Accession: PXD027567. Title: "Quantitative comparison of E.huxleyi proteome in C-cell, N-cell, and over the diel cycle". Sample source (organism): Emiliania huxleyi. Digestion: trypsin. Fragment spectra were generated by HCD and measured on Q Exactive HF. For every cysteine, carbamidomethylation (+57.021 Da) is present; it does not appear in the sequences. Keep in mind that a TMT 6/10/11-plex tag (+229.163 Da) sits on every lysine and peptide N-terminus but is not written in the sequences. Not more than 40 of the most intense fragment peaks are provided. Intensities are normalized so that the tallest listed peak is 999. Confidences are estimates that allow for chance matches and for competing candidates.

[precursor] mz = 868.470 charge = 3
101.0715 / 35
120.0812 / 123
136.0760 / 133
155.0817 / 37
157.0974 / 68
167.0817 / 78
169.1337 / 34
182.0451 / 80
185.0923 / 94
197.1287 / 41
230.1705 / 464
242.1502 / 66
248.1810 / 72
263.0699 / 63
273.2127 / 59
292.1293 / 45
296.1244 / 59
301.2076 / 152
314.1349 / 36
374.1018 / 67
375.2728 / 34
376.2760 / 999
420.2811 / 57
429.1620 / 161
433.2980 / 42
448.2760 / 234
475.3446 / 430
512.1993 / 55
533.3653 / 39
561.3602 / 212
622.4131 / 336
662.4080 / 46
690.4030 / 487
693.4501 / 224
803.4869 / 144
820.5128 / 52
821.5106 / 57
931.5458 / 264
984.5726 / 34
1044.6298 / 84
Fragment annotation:
376.2760 → y1
475.3446 → y2
622.4131 → y3
693.4501 → y4
821.5106 → y5
984.5726 → y6
301.2076 → b1
448.2760 → b2
561.3602 → b3
690.4030 → b4
803.4869 → b5
931.5458 → b6
1044.6298 → b7
273.2127 → a1
420.2811 → a2
533.3653 → a3
662.4080 → a4
157.0974 → int PS-CO
167.0817 → int PS-H2O
185.0923 → int PS
242.1502 → int LQ
263.0699 → int DM[Oxidation]
292.1293 → int YQ
296.1244 → int PSE-H2O
314.1349 → int PSE
429.1620 → int PSED
101.0715 → immonium Q
120.0812 → immonium F
136.0760 → immonium Y
230.1705 → intact tag
Shortlist:
1) AFLELQLPSEDM[Oxidation]YQAFVK - 99%
PTMs: oxidation on M12
Bond coverage: 13 of 17
Precursor neutral mass: 2602.388 Da
Residues whose order the peaks leave open: P8-M12